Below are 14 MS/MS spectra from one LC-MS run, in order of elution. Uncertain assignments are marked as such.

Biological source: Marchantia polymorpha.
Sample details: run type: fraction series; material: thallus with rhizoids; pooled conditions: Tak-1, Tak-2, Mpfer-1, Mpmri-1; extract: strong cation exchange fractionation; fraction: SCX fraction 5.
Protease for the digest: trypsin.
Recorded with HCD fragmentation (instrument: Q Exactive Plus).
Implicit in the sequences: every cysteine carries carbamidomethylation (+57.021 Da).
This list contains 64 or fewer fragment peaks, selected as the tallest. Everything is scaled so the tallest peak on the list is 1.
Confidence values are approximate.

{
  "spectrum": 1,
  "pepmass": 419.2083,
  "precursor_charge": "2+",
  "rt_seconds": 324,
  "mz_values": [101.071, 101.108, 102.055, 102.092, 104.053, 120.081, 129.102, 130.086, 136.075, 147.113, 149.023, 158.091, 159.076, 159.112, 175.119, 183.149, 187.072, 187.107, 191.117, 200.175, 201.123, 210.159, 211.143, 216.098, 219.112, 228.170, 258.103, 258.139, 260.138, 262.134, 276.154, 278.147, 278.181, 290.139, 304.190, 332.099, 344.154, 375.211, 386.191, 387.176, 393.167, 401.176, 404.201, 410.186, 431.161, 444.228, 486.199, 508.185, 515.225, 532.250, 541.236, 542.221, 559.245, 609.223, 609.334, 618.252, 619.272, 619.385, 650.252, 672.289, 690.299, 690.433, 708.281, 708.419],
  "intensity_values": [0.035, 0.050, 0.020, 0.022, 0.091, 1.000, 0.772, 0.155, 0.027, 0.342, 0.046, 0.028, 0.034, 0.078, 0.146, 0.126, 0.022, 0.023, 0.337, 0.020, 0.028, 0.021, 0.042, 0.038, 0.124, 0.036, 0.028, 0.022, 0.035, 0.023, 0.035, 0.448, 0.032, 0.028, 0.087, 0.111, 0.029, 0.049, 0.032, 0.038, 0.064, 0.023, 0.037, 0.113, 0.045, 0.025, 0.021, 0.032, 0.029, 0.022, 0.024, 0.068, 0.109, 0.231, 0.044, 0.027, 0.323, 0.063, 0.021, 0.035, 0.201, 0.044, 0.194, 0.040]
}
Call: none found
Neutral mass: 836.402 Da

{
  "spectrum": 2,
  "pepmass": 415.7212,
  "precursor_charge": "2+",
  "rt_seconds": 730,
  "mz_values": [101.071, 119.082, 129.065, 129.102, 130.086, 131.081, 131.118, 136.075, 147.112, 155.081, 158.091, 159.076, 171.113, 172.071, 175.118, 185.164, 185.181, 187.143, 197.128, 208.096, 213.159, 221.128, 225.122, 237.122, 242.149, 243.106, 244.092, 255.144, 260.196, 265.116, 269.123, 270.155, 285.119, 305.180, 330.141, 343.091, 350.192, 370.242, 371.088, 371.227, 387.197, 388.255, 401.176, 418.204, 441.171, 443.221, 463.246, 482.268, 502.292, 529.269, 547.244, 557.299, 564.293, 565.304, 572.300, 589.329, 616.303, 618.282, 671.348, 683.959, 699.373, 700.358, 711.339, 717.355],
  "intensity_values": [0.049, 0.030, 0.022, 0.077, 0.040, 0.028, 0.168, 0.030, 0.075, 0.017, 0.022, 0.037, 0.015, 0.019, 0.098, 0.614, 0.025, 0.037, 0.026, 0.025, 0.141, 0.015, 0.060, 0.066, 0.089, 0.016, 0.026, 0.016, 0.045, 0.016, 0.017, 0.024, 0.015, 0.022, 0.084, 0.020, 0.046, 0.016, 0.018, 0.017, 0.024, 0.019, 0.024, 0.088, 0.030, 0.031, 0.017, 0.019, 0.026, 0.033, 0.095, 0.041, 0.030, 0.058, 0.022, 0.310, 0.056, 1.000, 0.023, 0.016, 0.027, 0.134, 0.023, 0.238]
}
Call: LVAENER - 0.90
PTMs: none | Elemental formula: C34H59N11O13 | Precursor error: -1.8 ppm | Explained intensity: 51% | Backbone bonds with an ion: 5 of 6 | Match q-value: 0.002 | Neutral mass: 829.428 Da
Annotated peaks:
175.118,y1
418.204,y3
547.244,y4
618.282,y5
717.355,y6
213.159,b2
158.091,y1-17
401.176,y3-17
185.164,a2
171.113,internal VA
244.092,internal EN

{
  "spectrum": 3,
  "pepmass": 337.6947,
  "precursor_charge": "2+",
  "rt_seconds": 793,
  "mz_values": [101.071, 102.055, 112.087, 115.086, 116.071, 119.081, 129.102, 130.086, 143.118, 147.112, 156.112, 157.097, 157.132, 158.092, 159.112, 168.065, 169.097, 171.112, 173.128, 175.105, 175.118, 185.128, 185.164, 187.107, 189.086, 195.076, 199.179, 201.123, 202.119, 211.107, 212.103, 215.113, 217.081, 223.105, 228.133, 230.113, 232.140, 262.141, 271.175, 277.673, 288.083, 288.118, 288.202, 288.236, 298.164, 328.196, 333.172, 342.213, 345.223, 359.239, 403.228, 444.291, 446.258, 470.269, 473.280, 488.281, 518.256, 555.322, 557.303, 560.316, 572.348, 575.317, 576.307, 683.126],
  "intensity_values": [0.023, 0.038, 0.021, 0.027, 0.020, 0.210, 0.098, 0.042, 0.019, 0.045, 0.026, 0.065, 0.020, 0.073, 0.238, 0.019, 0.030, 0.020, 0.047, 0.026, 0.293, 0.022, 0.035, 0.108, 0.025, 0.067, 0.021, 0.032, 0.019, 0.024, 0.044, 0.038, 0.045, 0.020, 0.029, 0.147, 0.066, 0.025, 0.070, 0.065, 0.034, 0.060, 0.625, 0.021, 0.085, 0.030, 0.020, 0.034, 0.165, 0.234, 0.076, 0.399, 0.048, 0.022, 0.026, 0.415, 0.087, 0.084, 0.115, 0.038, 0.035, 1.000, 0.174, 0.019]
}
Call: no confident match
Neutral mass: 673.375 Da

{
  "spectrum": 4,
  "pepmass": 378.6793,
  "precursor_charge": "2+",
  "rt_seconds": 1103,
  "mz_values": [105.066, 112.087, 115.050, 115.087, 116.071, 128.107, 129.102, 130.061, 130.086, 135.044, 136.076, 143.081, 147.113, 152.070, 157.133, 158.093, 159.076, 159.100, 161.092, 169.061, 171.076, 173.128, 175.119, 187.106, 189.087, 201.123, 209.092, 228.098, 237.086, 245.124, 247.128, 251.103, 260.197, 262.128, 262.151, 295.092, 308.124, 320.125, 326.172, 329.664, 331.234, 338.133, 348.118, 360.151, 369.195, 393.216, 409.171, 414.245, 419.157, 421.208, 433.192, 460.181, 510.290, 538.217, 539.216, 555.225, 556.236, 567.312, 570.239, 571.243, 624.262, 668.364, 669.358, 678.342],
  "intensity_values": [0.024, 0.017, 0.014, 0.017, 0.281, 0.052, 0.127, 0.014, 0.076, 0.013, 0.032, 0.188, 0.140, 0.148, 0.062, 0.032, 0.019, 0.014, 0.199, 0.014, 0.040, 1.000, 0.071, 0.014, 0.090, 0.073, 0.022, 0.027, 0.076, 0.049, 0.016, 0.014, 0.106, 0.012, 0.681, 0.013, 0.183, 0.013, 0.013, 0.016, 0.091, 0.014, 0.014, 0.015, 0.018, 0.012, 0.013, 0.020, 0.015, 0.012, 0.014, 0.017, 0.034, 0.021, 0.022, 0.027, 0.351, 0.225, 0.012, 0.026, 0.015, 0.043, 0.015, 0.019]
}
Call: unknown
Neutral mass: 755.344 Da

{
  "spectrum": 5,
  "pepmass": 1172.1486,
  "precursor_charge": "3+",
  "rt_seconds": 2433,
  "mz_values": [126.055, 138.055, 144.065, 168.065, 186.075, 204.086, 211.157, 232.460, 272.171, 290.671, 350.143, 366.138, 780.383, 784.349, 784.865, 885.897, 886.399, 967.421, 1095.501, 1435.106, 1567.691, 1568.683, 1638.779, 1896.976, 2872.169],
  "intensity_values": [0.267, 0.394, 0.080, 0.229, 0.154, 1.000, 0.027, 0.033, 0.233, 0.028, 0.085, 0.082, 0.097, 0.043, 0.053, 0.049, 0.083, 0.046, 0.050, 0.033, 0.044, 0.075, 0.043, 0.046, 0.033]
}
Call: no peptide assigned
Neutral mass: 3513.424 Da

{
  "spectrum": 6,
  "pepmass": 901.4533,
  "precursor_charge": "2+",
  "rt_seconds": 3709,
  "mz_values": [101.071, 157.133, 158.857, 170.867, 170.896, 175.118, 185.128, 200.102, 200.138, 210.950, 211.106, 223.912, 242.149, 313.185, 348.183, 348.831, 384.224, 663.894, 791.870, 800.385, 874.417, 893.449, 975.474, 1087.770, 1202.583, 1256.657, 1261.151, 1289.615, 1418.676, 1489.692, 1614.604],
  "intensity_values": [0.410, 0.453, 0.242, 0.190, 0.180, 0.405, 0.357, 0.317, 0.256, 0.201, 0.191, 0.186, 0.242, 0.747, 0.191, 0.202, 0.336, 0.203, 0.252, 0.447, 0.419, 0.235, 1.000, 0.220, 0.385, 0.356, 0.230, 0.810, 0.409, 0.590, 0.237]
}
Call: AIQAESNLTEEEALQR - 0.99
PTMs: none | Elemental formula: C74H124N22O30 | Precursor error: +3.7 ppm | Explained intensity: 67% | Backbone bonds with an ion: 8 of 15 | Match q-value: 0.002 | Neutral mass: 1800.892 Da
Annotated peaks:
175.118,y1
874.417,y7
975.474,y8
1202.583,y10
1289.615,y11
1418.676,y12
1489.692,y13
185.128,b2
313.185,b3
384.224,b4
800.385,y14-18^2
157.133,a2
200.102,internal QA
242.149,internal IQ
101.071,imm(Q)

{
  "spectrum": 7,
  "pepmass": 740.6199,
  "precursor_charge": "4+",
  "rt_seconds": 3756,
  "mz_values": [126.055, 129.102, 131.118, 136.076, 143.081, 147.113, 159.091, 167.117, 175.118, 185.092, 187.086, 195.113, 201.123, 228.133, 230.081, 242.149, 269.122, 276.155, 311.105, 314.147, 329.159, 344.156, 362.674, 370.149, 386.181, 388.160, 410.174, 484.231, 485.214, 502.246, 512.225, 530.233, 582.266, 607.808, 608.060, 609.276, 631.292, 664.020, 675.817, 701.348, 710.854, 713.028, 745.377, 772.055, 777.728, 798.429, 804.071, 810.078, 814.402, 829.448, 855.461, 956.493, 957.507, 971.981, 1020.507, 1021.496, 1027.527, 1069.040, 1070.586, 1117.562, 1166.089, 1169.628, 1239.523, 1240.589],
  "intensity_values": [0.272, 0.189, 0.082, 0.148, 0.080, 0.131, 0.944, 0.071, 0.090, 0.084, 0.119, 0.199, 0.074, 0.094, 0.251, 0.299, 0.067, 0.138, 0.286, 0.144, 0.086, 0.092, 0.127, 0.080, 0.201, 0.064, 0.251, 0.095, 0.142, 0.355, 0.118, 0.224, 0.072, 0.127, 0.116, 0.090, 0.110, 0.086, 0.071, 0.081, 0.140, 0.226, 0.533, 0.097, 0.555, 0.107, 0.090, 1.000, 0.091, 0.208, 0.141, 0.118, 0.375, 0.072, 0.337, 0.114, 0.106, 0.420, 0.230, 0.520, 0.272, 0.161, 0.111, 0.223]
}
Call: none found
Neutral mass: 2958.450 Da

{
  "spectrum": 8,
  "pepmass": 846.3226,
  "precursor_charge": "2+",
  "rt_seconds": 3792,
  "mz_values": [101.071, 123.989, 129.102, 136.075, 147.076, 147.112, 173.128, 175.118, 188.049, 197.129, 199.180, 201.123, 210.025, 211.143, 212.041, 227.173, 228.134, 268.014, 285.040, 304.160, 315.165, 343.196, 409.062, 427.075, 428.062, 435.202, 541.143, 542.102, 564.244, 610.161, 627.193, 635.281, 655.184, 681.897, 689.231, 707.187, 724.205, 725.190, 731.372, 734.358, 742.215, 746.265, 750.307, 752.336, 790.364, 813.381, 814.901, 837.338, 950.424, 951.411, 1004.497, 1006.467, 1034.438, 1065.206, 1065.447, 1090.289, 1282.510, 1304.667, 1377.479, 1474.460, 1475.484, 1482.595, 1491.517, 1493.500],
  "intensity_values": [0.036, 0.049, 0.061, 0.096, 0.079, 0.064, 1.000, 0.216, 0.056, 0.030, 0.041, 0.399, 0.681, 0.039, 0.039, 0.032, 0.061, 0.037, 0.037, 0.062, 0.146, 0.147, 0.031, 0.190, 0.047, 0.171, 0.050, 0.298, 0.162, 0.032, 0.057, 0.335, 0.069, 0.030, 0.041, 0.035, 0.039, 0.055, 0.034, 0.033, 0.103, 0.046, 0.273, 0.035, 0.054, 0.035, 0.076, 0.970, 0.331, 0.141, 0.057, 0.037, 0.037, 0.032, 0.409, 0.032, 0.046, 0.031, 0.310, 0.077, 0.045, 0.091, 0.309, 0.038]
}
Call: no peptide assigned
Neutral mass: 1690.631 Da

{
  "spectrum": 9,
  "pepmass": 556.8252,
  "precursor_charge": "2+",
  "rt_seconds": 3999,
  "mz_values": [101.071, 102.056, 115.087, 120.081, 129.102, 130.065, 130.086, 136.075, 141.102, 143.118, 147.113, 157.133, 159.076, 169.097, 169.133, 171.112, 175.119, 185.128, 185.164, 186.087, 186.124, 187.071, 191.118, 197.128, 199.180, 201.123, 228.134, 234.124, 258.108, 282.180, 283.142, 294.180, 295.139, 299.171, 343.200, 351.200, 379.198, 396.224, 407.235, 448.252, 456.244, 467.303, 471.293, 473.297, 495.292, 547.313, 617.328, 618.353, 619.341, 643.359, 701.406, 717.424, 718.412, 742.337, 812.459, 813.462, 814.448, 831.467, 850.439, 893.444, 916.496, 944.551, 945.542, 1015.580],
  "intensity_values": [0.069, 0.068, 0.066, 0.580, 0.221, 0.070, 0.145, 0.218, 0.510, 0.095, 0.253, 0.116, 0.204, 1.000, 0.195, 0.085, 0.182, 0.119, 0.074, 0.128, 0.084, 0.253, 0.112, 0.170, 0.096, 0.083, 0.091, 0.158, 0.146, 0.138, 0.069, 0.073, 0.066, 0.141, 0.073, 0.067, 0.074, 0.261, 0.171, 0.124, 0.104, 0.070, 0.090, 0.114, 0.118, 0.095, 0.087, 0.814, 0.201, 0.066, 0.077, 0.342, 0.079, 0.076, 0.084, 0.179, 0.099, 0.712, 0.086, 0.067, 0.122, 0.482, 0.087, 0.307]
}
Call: PAINVGLSVSR - 0.90
PTMs: none | Elemental formula: C48H85N15O15 | Precursor error: +0.8 ppm | Explained intensity: 55% | Backbone bonds with an ion: 7 of 10 | Neutral mass: 1111.636 Da
Annotated peaks:
175.119,y1
448.252,y4
618.353,y6
717.424,y7
831.467,y8
944.551,y9
1015.580,y10
169.097,b2
282.180,b3
396.224,b4
495.292,b5
813.462,y8-18
814.448,y8-17
407.235,y8-18^2
379.198,b4-17
141.102,a2
143.118,internal GL-28
157.133,internal AI-28
171.112,internal GL
185.128,internal AI
201.123,internal LS
228.134,internal IN
299.171,internal AIN

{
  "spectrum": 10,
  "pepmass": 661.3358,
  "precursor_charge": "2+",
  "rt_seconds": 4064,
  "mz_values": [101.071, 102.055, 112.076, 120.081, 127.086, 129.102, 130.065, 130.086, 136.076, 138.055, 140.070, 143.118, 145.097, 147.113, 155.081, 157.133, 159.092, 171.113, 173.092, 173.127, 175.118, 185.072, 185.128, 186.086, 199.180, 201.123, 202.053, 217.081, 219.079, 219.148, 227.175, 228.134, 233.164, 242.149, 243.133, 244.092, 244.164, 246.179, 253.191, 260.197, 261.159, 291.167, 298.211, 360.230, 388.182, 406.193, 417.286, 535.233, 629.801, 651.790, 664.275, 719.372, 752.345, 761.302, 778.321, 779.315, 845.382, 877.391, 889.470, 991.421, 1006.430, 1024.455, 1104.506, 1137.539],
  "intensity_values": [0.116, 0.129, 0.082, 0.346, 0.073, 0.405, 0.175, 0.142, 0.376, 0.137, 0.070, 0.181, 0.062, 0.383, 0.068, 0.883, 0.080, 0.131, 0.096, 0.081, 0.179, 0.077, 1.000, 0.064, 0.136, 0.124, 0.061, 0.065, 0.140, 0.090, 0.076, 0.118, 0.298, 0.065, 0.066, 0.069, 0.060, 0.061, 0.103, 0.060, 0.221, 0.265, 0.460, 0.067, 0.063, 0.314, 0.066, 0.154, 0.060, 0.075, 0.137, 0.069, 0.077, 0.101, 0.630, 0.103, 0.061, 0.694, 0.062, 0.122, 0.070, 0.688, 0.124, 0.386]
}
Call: unknown
Neutral mass: 1320.657 Da

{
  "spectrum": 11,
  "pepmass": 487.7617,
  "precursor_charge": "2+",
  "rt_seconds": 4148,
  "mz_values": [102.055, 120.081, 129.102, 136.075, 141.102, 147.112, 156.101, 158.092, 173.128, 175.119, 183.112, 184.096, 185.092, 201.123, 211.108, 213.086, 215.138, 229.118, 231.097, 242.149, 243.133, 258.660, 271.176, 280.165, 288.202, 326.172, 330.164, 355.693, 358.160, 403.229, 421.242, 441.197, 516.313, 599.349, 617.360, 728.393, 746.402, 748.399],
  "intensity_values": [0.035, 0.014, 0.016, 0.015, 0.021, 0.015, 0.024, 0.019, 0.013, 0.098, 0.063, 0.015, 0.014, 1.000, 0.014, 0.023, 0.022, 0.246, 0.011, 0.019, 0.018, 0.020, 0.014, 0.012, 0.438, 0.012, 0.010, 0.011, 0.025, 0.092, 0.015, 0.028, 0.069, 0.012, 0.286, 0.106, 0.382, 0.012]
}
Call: DLETLDLR - 0.95
PTMs: none | Elemental formula: C41H71N11O16 | Precursor error: +0.8 ppm | Explained intensity: 92% | Backbone bonds with an ion: 6 of 7 | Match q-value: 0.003 | Neutral mass: 973.509 Da
Annotated peaks:
175.119,y1
288.202,y2
403.229,y3
516.313,y4
258.660,y4^2
617.360,y5
746.402,y6
229.118,b2
358.160,b3
158.092,y1-17
271.176,y2-17
599.349,y5-18
728.393,y6-18
421.242,y7-18^2
211.108,b2-18
441.197,b4-18
201.123,a2
330.164,a3
213.086,internal ET-18
215.138,internal TL
231.097,internal ET
243.133,internal LE
102.055,imm(E)

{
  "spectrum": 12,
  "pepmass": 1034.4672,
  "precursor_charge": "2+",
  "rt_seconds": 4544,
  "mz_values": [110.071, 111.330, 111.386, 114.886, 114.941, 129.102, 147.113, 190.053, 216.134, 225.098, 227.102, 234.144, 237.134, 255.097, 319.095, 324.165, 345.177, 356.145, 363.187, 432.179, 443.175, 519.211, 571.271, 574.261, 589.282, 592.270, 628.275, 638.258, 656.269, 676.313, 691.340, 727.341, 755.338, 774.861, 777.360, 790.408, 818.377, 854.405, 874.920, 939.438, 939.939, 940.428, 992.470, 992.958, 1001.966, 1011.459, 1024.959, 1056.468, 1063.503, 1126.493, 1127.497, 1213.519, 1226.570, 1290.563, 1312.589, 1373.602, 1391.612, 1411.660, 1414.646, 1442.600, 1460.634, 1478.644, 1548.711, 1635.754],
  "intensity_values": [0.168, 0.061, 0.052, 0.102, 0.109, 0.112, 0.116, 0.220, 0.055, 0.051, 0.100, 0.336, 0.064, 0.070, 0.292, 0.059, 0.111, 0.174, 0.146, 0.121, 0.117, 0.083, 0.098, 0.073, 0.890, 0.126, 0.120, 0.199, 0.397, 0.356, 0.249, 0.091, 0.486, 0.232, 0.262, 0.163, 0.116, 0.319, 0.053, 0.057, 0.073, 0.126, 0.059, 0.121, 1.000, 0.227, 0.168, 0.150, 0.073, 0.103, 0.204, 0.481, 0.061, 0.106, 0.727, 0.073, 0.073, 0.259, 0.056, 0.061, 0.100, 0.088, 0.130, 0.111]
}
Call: no peptide assigned
Neutral mass: 2066.920 Da

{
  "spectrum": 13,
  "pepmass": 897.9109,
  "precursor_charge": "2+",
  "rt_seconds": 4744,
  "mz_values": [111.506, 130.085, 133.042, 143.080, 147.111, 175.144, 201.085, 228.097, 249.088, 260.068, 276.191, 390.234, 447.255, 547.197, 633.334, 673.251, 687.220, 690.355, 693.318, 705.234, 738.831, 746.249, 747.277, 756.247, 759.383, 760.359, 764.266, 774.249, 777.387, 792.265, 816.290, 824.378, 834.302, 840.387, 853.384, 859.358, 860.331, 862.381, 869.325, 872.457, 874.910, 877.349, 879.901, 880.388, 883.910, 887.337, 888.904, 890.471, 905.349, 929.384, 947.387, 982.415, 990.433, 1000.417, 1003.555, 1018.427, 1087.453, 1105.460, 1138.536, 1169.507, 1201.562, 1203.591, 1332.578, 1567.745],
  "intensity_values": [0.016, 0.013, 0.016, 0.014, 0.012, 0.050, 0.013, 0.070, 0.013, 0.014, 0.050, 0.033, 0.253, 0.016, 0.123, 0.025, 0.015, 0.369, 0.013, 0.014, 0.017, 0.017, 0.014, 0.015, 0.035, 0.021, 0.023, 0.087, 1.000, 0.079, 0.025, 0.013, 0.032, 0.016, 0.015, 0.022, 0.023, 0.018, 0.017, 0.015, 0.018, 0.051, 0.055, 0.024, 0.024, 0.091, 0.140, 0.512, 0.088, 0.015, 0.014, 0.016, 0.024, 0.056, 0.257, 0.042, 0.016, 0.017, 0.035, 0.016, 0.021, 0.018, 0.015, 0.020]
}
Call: no peptide assigned
Neutral mass: 1793.807 Da

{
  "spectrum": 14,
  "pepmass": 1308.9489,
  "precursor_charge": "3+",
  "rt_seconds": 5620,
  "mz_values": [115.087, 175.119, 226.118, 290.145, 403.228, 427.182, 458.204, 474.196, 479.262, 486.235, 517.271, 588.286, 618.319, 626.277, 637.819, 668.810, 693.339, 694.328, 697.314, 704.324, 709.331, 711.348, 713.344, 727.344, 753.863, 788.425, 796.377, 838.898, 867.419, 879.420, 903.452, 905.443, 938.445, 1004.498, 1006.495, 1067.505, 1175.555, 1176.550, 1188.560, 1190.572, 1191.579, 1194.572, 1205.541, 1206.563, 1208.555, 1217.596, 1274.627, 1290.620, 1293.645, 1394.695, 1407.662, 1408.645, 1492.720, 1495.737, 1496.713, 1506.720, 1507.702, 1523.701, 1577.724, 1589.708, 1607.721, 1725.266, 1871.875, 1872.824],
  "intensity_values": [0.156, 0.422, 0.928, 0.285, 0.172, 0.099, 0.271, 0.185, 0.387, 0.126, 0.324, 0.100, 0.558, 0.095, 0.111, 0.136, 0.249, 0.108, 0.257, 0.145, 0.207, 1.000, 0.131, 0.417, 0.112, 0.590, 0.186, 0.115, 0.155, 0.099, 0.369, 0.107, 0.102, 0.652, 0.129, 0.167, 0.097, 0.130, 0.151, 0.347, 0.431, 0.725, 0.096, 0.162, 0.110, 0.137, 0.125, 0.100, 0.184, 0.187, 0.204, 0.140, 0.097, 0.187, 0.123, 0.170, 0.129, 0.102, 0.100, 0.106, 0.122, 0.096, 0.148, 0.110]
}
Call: unassigned
Neutral mass: 3923.825 Da